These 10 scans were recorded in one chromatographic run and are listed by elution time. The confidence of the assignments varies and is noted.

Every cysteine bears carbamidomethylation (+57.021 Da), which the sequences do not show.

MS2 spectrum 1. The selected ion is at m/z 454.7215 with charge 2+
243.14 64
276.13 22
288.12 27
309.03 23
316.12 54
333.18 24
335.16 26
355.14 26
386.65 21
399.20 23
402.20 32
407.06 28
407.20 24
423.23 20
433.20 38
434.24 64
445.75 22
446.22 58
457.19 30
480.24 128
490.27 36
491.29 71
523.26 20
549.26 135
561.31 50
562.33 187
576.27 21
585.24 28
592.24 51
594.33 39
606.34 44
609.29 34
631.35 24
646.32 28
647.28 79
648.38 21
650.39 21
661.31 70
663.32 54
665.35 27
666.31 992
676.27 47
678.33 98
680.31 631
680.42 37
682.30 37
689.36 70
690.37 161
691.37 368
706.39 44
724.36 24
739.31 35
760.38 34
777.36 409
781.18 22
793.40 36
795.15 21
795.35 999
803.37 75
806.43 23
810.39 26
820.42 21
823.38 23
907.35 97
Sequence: IEGEFEGK - high
Bonds covered: 5 of 7
Protein match: Polymer-forming cytoskeletal protein (AM587_10008320, W2NW37)
Residues the ladder does not order: E6-K8
Fragment annotation:
y3: 333.18
y4: 480.24
b5: 576.27
y5: 609.29
y6: 666.31
y7: 795.35

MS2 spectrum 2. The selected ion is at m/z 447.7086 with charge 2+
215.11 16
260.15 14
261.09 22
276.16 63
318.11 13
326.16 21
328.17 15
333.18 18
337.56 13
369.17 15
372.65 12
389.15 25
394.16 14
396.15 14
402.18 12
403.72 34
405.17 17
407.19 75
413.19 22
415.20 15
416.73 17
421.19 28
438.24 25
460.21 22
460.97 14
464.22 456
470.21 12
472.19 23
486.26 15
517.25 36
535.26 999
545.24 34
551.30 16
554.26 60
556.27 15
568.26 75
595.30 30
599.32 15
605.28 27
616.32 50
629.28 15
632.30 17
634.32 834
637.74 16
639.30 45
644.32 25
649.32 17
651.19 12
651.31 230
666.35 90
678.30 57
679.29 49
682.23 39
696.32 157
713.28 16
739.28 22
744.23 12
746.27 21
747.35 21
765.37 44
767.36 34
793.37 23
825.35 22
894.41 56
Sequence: EMVAGMEK - high
Bonds covered: 6 of 7
Residues the ladder does not order: E7-K8
Fragment annotation:
b2: 261.09
y2: 276.16
GME internal: 318.11
AGME internal: 389.15
y3: 407.19
b4-H2O: 413.19
y4: 464.22
b5-H2O: 470.21
y5-H2O: 517.25
y5: 535.26
y6-H2O: 616.32
y6: 634.32
y7-H2O: 747.35
y7: 765.37
prec: 894.41

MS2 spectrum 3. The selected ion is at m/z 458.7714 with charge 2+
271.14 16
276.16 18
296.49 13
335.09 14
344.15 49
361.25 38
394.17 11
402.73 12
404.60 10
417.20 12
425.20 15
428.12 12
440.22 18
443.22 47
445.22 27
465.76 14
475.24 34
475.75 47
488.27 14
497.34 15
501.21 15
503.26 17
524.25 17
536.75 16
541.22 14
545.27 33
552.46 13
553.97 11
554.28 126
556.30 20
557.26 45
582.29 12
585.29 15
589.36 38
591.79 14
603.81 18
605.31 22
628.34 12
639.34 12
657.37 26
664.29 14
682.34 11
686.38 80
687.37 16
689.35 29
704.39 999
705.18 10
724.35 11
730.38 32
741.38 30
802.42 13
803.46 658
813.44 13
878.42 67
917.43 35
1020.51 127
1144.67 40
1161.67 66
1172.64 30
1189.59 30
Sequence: IVDEVITK - low
Fragment annotation:
VDE internal: 344.15
y3: 361.25
VDEV internal: 443.22
b5: 556.30
y5: 589.36
y6: 704.39
y7: 803.46

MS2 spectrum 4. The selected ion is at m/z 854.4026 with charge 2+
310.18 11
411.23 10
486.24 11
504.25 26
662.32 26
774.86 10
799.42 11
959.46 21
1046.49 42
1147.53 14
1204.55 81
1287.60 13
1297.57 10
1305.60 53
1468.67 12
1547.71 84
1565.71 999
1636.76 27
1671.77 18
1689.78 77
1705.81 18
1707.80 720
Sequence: YPDKGTTM[Oxidation]FETFVR - low
Fragment annotation:
b4: 504.25
y8: 1046.49
y9: 1147.53
y10: 1204.55
prec: 1707.80

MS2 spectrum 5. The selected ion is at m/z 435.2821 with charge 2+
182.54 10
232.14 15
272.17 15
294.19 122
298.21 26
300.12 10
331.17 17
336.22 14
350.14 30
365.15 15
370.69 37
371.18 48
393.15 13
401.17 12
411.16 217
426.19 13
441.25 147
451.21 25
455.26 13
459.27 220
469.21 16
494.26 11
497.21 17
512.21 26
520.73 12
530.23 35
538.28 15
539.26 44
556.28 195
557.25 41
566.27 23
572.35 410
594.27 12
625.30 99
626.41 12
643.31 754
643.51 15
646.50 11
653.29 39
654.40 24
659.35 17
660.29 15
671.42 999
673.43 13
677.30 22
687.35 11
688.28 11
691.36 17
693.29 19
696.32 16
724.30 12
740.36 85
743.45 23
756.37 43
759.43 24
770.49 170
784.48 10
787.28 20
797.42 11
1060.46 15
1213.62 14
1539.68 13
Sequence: VVVLLNGR - high
Bonds covered: 5 of 7
Residues the ladder does not order: L5-N6, G7-R8
Fragment annotation:
y2: 232.14
b3: 298.21
y6++: 336.22
y4: 459.27
y5: 572.35
y6-NH3: 654.40
y6: 671.42
y7: 770.49
Likely co-fragmented peptide: EPSDFFK, charge 2, m/z 435.21; its peaks: y3 441.25, y4 556.28, y5 643.31, y6 740.36

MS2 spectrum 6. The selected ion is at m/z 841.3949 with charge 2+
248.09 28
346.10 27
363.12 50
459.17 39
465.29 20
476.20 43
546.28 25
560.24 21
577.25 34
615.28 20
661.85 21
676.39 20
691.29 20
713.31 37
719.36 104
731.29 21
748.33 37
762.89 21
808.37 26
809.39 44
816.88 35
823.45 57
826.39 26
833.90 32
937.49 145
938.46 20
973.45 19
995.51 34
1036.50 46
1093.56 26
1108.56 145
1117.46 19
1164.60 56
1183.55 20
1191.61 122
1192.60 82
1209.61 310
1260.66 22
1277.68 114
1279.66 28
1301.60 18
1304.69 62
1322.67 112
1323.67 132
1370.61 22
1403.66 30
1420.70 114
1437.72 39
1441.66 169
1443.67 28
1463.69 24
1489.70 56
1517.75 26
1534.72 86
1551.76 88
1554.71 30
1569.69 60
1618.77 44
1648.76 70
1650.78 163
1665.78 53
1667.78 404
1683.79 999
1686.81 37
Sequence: not identified

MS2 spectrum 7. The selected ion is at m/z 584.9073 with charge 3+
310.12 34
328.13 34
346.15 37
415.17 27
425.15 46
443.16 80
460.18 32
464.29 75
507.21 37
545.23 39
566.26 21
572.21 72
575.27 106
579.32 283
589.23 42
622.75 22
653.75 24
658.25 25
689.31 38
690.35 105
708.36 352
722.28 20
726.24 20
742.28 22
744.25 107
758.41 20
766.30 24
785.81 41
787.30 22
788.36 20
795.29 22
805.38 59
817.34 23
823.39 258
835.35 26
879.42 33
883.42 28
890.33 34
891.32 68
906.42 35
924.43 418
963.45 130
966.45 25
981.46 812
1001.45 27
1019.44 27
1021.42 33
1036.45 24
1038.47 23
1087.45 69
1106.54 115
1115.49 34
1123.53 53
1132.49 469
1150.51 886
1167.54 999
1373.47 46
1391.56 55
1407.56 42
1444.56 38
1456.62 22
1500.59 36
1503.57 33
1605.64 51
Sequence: no peptide assigned

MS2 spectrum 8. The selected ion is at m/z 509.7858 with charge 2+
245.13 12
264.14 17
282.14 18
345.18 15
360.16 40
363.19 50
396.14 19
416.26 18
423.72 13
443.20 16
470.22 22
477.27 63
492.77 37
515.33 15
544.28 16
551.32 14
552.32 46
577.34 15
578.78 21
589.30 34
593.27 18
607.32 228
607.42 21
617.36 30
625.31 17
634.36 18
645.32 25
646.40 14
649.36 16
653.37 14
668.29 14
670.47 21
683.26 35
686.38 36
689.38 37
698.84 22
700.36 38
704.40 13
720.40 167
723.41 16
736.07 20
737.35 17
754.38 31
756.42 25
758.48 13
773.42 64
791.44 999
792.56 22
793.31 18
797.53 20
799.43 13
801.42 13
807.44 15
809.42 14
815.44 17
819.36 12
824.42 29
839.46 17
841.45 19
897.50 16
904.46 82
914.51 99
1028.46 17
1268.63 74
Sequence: NIAIMLDTK - moderate
Fragment annotation:
IM internal: 245.13
b3-NH3: 282.14
y3-H2O: 345.18
y3: 363.19
y5-H2O: 589.30
y5: 607.32
y6: 720.40
b7-NH3: 754.38
y7-H2O: 773.42
y7: 791.44

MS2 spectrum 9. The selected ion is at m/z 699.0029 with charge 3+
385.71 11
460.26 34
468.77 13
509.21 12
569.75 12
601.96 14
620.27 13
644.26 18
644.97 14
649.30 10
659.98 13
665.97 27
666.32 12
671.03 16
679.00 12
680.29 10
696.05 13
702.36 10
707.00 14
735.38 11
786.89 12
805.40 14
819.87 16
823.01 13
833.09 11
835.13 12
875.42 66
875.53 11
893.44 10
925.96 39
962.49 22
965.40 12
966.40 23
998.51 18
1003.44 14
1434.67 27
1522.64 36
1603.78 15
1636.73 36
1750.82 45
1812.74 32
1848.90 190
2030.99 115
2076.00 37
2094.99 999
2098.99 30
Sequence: VM[Oxidation]VLTTHFM[Oxidation]DEADILGDR - high
Bonds covered: 5 of 17
Residues the ladder does not order: V1-M2, T5-H7, F8-I14, L15-R18
Fragment annotation:
y4: 460.26
y11++: 649.30
y15++: 875.42
y14: 1636.73
y16: 1848.90

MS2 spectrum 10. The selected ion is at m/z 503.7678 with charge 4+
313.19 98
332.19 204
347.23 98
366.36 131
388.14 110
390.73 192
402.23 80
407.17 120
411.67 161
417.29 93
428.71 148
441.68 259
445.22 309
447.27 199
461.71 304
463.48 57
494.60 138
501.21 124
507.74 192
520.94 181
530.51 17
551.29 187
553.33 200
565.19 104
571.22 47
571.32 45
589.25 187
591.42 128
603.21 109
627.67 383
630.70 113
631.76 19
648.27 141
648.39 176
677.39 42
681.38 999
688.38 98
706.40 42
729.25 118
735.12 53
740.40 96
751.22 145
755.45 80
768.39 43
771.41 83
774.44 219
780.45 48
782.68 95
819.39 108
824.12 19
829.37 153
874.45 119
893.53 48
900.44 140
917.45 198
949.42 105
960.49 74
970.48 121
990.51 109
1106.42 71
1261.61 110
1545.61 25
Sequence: MGFNDRDIVALVGAHAIGR - high
Bonds covered: 6 of 18
Residues the ladder does not order: G2-I8, V9-A10, G13-A14, H15-R19
Fragment annotation:
y8++: 390.73
y9++: 447.27
NDRD internal: 501.21
y5: 553.33
y18+++: 627.67
y7: 681.38
y8: 780.45
y9: 893.53
b8: 949.42

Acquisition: The specimen is from Phytophthora nicotianae. Enzymatic digestion was performed using trypsin. Mass spectrometer: timsTOF Pro.